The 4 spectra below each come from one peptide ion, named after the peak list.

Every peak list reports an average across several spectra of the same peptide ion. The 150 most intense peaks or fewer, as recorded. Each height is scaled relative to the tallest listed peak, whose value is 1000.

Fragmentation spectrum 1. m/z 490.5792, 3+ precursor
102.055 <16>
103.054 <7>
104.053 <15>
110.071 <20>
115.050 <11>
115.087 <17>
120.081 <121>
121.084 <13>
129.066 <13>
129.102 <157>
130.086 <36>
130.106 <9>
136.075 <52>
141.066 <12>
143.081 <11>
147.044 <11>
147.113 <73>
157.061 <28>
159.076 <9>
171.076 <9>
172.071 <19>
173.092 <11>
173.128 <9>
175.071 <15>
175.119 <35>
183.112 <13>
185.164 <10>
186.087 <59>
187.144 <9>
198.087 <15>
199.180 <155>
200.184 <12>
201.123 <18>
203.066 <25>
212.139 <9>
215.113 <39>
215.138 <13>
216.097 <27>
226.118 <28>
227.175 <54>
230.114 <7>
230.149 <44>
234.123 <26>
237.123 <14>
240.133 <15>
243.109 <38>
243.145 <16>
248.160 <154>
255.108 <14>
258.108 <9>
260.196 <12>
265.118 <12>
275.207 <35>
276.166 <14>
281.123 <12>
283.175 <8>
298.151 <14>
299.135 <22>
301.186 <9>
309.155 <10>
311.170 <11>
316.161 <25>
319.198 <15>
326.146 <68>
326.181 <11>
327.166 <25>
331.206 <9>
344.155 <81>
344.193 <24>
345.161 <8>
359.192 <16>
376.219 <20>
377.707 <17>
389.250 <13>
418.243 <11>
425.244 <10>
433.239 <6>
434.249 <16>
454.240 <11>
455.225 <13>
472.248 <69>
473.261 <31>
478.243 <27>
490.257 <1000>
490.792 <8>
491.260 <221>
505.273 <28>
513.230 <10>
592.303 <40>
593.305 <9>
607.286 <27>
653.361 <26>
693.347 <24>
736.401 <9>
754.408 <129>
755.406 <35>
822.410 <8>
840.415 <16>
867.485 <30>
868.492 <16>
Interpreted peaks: 175.119 y1+ +R | 331.206 y3+ +VG | 418.243 y4+ +S | 505.273 y5+ +S | 592.303 y6+ +S | 693.347 y7+ +T | 840.415 y8+ +F | 203.066 b2+ +SD | 215.113 y2-NH3+ | 822.410 y8-H2O+ | 513.230 b6-H2O+ | 175.071 a2+ | 120.081 immonium F | 121.084 immonium F isotope | 593.305 y6+ isotope
Top candidate: SDAGSLVFTSSSVGR 99%
PTMs: none; Monoisotopic mass: 1468.7158 Da; Protein: Uncharacterized oxidoreductase YciK (yciK, P31808); Protein's organism: Escherichia coli

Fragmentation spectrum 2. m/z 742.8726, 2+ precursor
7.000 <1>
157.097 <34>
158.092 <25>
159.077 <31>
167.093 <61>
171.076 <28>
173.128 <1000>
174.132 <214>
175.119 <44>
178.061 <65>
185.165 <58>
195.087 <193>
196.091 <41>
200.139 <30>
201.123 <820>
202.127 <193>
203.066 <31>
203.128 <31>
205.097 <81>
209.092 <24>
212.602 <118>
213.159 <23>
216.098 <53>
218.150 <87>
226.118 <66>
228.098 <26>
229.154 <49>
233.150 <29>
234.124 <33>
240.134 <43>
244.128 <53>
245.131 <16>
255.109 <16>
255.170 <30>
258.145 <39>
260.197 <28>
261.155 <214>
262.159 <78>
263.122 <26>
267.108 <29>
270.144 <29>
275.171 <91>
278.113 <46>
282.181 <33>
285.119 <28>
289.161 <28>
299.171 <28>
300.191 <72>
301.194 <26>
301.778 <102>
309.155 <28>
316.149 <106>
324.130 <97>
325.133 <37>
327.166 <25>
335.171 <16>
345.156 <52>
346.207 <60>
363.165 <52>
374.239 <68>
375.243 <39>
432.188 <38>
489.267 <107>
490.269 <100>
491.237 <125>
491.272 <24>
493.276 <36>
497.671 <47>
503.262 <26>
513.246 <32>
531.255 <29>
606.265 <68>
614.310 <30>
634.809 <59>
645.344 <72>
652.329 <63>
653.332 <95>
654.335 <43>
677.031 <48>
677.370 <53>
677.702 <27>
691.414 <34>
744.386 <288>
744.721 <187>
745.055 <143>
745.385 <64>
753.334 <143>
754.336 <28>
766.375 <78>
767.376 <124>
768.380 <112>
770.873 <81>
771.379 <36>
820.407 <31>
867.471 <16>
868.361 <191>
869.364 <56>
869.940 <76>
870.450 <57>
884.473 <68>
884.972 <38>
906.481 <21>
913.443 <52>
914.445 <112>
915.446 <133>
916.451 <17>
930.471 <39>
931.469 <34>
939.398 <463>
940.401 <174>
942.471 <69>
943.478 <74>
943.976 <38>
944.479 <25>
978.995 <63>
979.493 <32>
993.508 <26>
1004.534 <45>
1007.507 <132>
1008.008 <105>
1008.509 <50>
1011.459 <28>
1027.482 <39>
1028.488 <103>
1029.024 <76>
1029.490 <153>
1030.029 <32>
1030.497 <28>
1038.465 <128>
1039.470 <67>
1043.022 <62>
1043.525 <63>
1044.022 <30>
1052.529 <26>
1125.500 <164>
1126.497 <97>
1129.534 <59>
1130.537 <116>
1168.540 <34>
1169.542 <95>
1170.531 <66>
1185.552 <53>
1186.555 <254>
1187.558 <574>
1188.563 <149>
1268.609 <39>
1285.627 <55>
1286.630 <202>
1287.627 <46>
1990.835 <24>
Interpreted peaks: 261.155 y2+ +NK | 374.239 y3+ +I | 489.267 y4+ +D | 652.329 y5+ +Y | 766.375 y6+ +N | 913.443 y7+ +F | 1027.482 y8+ +N | 1185.552 y10+ +GT | 201.123 b2+ +SL | 300.191 b3+ +V | 244.128 y2-NH3+ | 282.181 b3-H2O+ | 173.128 a2+ | 240.134 VGT-H2O internal | 258.145 VGT internal | 345.156 TNF-H2O internal | 363.165 TNF internal | 174.132 a2+ isotope | 202.127 b2+ isotope | 203.128 b2+ 2nd isotope | 245.131 y2-NH3+ isotope | 262.159 y2+ isotope | 301.194 b3+ isotope
Top candidate: SLVGTNFNYDINK 99%
PTMs: none; Monoisotopic mass: 1483.7307 Da

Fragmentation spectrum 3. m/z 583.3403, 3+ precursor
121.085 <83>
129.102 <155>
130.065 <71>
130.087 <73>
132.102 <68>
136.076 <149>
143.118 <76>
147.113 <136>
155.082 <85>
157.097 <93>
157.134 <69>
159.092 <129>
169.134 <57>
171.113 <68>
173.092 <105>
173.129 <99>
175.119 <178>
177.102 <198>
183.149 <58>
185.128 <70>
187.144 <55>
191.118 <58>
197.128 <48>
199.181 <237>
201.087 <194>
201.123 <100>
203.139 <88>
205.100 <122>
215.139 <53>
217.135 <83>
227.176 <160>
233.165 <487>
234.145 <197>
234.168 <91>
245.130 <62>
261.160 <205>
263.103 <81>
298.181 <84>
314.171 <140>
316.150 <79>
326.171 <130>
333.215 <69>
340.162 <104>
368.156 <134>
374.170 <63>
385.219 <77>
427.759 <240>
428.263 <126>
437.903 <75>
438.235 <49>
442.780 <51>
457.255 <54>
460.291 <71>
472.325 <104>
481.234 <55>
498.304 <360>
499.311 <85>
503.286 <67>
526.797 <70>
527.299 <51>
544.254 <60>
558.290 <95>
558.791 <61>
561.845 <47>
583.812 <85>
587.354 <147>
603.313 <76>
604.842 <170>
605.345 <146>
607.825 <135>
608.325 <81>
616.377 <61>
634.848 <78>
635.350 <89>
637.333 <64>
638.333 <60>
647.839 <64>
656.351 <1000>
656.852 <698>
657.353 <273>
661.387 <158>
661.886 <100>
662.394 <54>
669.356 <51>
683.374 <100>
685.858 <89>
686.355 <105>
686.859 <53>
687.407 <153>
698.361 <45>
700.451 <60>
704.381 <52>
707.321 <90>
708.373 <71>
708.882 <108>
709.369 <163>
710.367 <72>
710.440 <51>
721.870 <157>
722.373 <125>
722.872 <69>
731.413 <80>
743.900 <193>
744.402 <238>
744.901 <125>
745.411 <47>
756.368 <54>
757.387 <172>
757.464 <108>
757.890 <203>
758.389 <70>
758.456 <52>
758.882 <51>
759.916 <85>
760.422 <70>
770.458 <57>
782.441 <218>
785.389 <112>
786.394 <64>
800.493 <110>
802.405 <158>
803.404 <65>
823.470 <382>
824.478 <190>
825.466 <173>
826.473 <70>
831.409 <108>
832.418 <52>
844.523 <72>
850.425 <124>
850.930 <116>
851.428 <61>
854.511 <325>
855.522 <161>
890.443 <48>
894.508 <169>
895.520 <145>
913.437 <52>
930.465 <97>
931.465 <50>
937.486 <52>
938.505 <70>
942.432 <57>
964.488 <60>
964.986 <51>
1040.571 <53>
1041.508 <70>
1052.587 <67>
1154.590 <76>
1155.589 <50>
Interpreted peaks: 175.119 y1+ +R | 472.325 y4+ +ALL | 587.354 y5+ +D | 757.464 y7+ +GI | 854.511 y8+ +P | 427.759 y8++ | 1040.571 y10+ +DA | 385.219 b3+ +RVE | 498.304 b4+ +I | 298.181 b5++ +P | 823.470 b7+ +ID | 894.508 b8+ +A | 428.263 y8++ isotope | 499.311 b4+ isotope | 758.456 y7+ isotope | 824.478 b7+ isotope | 855.522 y8+ isotope | 895.520 b8+ isotope
Top candidate: RVEIPIDAPGIDALLR 99%
PTMs: none; Monoisotopic mass: 1746.9992 Da; Protein: Uncharacterized N-acetyltransferase YhbS (yhbS, P63417); Protein's organism: Escherichia coli

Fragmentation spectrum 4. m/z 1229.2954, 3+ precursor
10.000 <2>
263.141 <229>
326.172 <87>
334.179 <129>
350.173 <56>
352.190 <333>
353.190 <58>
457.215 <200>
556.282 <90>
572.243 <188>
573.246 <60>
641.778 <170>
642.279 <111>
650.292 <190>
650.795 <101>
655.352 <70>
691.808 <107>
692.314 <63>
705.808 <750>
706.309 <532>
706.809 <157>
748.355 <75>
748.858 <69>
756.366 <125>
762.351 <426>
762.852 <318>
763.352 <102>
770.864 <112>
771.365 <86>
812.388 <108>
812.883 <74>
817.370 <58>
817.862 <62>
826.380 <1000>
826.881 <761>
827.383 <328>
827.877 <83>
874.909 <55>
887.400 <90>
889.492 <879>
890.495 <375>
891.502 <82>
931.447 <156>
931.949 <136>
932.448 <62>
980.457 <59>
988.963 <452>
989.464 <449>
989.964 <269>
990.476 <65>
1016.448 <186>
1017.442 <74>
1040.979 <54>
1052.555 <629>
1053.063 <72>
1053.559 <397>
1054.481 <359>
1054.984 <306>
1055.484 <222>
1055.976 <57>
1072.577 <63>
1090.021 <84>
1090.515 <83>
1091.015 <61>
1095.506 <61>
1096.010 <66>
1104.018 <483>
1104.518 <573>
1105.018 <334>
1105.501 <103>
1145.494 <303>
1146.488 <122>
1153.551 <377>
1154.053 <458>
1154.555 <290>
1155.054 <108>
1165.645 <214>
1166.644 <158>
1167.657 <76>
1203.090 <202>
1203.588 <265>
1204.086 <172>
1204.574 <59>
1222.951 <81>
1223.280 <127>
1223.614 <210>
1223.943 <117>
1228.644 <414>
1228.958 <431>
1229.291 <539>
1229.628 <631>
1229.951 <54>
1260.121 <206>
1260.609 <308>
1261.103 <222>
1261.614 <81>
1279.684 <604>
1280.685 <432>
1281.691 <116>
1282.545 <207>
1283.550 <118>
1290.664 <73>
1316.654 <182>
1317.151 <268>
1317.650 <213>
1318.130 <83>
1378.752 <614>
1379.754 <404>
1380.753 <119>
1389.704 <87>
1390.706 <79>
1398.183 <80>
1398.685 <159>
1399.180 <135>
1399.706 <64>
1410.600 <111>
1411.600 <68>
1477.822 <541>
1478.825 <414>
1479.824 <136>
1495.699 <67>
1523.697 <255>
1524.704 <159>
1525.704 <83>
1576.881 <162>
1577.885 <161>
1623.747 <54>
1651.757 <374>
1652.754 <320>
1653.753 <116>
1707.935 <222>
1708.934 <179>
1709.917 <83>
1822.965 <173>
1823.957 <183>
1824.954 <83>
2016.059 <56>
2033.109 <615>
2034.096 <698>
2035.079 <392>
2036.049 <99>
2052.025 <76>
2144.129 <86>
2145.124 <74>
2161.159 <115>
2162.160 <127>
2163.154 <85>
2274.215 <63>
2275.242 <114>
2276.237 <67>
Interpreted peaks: 889.492 y8+ | 1052.555 y9+ +Y | 1165.645 y10+ +L | 1279.684 y11+ +N | 1378.752 y12+ +V | 1477.822 y13+ +V | 1576.881 y14+ +V | 1707.935 y15+ +M | 1822.965 y16+ +D | 2033.109 y18+ +PI | 650.292 b11++ | 770.864 b13++ +QI | 2016.059 y18-NH3+ | 1282.545 b11-NH3+ | 641.778 b11-NH3++ | 1410.600 b12-NH3+ | 705.808 b12-NH3++ | 1523.697 b13-NH3+ | 762.351 b13-NH3++ | 1229.291 parent+++ | 326.172 PID internal | 457.215 PIDM internal | 556.282 PIDMV internal | 655.352 PIDMVV internal | 642.279 b11-NH3++ isotope | 650.795 b11++ isotope | 706.309 b12-NH3++ isotope | 706.809 b12-NH3++ 2nd isotope | 762.852 b13-NH3++ isotope | 763.352 b13-NH3++ 2nd isotope | 771.365 b13++ isotope | 890.495 y8+ isotope | 891.502 y8+ 2nd isotope | 1053.559 y9+ isotope | 1166.644 y10+ isotope | 1167.657 y10+ 2nd isotope | 1229.628 parent+++ isotope | 1229.951 parent+++ 2nd isotope | 1280.685 y11+ isotope | 1281.691 y11+ 2nd isotope | 1283.550 b11-NH3+ isotope | 1379.754 y12+ isotope | 1380.753 y12+ 2nd isotope | 1411.600 b12-NH3+ isotope | 1478.825 y13+ isotope | 1479.824 y13+ 2nd isotope | 1524.704 b13-NH3+ isotope | 1525.704 b13-NH3+ 2nd isotope | 1577.885 y14+ isotope | 1708.934 y15+ isotope | 1709.917 y15+ 2nd isotope | 1823.957 y16+ isotope | 1824.954 y16+ 2nd isotope | 2034.096 y18+ isotope | 2035.079 y18+ 2nd isotope | 2036.049 y18+ 3rd isotope
Top candidate: RGLDDAIM[+15.9949]EEH[+15.9949]QILPIDMVVVNLYPFAQTVAR 90%
PTMs: oxidation on M8 and oxidation on H11; Monoisotopic mass: 3684.8644 Da

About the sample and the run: The sample is from Escherichia coli. Fragmentation technique: HCD.